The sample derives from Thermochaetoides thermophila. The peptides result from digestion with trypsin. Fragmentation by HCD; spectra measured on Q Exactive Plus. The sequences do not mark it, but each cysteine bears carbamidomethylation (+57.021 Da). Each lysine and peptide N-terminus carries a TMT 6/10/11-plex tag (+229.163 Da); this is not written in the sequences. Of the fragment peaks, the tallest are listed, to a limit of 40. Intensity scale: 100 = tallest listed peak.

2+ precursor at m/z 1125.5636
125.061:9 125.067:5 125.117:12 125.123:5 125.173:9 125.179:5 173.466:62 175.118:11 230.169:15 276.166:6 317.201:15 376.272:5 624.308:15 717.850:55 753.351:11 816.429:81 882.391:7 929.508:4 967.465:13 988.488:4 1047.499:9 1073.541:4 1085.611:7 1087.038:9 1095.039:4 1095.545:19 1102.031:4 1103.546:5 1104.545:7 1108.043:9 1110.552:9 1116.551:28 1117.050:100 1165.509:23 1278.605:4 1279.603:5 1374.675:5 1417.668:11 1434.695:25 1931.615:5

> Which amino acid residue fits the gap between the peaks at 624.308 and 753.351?
The difference is 129.043, which corresponds to glutamate (E), residue mass 129.043.

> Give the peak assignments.
175.118 -> y1 +R | 276.166 -> y2 +T | 624.308 -> y5 +SFN | 753.351 -> y6 +E | 882.391 -> y7 +E | 1165.509 -> y10 +PGE | 1434.695 -> y12 +IR | 717.850 -> y12 2+ | 967.465 -> y17 2+ | 317.201 -> b1 +S | 816.429 -> b6 | 929.508 -> b7 +I | 1085.611 -> b8 +R | 1417.668 -> y12-NH3 | 1116.551 -> prec-H2O 2+ | 1117.050 -> prec-NH3 2+ | 230.169 -> cleaved tag

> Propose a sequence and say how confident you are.
SPSLSDIRPGEEESFNTR
Assignment confidence: 0.99
Other possibilities: none

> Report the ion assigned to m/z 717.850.
At m/z 717.850 the ion is y12 2+, which denotes the last 12 residues (IRPGEEESFNTR), charge 2+.

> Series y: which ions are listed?
y1, y2, y5, y6, y7, y10, y12 and y17.

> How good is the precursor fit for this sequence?
Against the calculated m/z of 1125.5636, the error is 0.0 ppm.

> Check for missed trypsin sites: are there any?
There are none.